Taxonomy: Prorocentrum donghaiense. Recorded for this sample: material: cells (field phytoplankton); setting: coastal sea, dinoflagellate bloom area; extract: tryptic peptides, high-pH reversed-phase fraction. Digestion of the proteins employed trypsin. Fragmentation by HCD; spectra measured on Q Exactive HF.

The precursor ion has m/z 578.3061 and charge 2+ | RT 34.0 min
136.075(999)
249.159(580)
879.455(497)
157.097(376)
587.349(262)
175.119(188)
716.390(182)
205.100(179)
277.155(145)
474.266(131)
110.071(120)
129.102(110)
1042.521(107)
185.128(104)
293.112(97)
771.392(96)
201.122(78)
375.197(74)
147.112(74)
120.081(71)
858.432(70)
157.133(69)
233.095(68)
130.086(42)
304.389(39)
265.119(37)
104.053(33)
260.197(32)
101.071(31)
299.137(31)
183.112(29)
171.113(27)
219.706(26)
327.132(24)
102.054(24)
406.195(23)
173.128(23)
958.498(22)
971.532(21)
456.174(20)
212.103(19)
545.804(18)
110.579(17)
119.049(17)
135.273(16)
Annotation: 175.119 [y1], 375.197 [y3], 474.266 [y4], 587.349 [y5], 716.390 [y6], 879.455 [y7], 1042.521 [y8], 277.155 [b2], 249.159 [a2], 171.113 [int(VA)], 265.119 [int(YE-28)], 293.112 [int(YE)], 299.137 [int(YY-28)], 327.132 [int(YY)], 406.195 [int(YEL)], 456.174 [int(YYE)], 102.054 [E immonium], 136.075 [Y immonium]
Candidates, best first: {"LYYELVAER": "99%"}
PTMs: none
Theoretical neutral mass: 1154.5972 Da
Matched intensity: 66%
Backbone bonds with an ion: 7 of 8
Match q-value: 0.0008
Protein: Tubulin alpha chain (PCOR1329_LOCUS59089, A0ABN9VP90)
Protein positions: 675-683
Precursor neutral mass: 1154.598 Da
Order taken from the database: A7-E8